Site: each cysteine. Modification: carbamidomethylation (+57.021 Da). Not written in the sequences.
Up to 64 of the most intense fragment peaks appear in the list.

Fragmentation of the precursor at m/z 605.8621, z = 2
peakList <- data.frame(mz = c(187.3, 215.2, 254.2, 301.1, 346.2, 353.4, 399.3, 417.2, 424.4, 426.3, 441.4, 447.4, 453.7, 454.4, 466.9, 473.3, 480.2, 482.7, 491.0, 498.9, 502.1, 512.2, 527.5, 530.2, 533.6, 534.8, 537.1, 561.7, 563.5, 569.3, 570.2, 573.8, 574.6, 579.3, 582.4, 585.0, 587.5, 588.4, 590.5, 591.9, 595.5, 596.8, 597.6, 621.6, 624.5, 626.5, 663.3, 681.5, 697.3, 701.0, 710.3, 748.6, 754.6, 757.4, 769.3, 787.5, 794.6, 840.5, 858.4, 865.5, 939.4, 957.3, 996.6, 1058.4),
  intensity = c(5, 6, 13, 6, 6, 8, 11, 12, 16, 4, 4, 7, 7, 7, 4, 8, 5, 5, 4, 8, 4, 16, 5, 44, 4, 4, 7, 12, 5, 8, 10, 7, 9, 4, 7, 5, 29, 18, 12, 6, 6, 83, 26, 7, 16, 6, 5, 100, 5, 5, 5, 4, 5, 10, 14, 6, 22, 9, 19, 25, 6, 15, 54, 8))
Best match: VEVKAPGIIER, probability 0.70
Measured neutral mass: 1209.710 Da
Fragment ions: b7 681.5, p-H2O(2+) 596.8, y5 587.5, y8-H2O 865.5, b8 794.6, b6 624.5, y3-H2O 399.3, y5-H2O 569.3, b5 527.5

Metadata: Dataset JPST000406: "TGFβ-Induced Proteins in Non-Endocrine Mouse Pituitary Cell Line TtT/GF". Taxonomy: Mus musculus. Recorded for this sample: strain: TtT/GF; material: cultured cells; silac mix: vehicle (light) and SB431542 TGFβ receptor I inhibitor (heavy); fraction: fraction 17. Cleavage enzyme: trypsin. Source instrument: LTQ Orbitrap. Fragments were measured at unit resolution, so match them within 0.5 m/z.